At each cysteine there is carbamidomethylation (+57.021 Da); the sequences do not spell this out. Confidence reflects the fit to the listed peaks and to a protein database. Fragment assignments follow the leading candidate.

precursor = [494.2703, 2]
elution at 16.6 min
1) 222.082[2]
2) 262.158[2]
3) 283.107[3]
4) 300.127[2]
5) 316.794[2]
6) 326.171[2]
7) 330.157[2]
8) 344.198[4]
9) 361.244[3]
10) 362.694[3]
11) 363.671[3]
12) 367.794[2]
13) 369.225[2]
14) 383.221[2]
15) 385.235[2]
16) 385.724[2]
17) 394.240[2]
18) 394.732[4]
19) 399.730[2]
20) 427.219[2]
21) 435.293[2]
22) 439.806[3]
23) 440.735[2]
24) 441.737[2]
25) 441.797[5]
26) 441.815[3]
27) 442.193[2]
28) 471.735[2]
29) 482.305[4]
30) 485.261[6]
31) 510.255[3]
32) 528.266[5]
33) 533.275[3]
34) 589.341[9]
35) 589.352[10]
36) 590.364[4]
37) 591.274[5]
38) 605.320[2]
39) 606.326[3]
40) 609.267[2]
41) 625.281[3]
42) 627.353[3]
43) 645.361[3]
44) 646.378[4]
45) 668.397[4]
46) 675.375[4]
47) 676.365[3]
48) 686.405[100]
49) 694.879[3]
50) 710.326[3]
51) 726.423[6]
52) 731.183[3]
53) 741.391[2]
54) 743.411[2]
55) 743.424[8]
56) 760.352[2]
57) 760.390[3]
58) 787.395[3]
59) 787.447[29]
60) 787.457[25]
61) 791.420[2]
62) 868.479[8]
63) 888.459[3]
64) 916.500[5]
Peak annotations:
361.244 → y3 +TLK
589.352 → y5 +LD
686.405 → y6 +P
787.457 → y7 +T
916.500 → y8 +E
668.397 → y6-18
385.724 → y7-17^2
710.326 → b7-18
485.261 → precursor-18^2
326.171 → PLD internal
427.219 → TPLD internal
Possible sequences:
- AETPLDTLK: 99%
Modifications: none; Calculated monoisotopic mass: 986.5284 Da; Source protein: Peptidase M13 family protein (CC_3504, Q9A2Q2); Protein positions: 326-334; Protein's organism: Caulobacter vibrioides; Peptide ends: one end was not made by the enzyme; Stretches of unproven order: L5-D6, T7-K9

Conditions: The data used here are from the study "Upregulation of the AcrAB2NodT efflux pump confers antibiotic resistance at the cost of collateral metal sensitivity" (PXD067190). The biological source of the sample is Caulobacter vibrioides. Experimental condition: material: whole cells (total protein fraction). The digest was prepared with trypsin. Data acquired on timsTOF Pro.